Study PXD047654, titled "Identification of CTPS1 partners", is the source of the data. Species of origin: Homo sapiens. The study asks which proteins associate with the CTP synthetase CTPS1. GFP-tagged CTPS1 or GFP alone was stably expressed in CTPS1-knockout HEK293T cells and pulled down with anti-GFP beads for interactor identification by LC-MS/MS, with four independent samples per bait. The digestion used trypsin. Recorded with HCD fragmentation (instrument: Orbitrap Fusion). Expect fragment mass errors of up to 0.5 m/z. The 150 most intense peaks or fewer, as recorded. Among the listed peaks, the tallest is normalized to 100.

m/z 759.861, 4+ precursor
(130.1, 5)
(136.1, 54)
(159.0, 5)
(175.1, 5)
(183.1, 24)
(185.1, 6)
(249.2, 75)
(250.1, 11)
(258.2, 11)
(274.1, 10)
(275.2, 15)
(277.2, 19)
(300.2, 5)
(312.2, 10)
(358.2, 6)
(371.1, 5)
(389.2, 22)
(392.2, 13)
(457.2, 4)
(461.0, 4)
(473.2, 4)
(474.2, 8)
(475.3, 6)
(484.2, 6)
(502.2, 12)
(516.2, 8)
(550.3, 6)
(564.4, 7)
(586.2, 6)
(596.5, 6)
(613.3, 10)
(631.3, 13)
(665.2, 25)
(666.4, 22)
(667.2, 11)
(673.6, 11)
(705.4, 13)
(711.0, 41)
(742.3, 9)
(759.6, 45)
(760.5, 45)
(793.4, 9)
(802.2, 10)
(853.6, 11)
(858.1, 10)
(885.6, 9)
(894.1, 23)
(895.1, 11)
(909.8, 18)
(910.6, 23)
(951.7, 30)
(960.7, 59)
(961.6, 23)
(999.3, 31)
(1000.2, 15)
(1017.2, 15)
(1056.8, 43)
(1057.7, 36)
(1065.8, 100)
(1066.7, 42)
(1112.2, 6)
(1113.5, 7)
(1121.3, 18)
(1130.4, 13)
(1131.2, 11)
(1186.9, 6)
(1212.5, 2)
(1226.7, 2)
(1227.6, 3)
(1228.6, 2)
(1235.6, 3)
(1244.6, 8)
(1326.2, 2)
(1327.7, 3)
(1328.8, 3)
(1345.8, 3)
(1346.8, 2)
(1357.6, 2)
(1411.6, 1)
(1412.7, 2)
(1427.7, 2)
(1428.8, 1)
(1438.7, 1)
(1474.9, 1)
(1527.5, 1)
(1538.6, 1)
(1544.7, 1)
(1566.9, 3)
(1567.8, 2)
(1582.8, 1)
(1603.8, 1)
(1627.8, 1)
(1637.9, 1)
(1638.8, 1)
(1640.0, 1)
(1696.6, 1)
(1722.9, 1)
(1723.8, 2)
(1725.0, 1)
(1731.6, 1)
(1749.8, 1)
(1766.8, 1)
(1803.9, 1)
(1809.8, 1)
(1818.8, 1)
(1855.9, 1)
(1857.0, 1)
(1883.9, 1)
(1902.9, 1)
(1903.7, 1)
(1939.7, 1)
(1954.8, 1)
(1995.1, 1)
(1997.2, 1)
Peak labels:
275.2: y2
564.4: y4
1345.8: y10
673.6: y10++
802.2: y12++
909.8: y14++
960.7: y15++
1017.2: y16++
1065.8: y17++
711.0: y17+++
1130.4: y18++
1186.9: y19++
1244.6: y20++
853.6: y21+++
277.2: b2
392.2: b3
550.3: b5
665.2: b6
130.1: y1-NH3
258.2: y2-NH3
1327.7: y10-H2O
793.4: y12-H2O++
1056.8: y17-H2O++
1121.3: y18-H2O++
249.2: a2
136.1: Y immonium
1346.8: y10 isotope
Likeliest peptide: YIDSADLEPITSQEEPVRYHEAW[Dioxidation]QK [0.85]; else anything else [0.15]
Theoretical neutral mass: 3035.4149 Da; Intensity explained: 47%; Bond coverage: 14 of 24; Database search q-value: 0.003; Source protein: CTP synthase 1 (CTPS1, P17812); Position in protein: 336-360; Residues whose order the peaks leave open: Y1-I2, S12-Q13, P16-E21, A22-W23, Q24-K25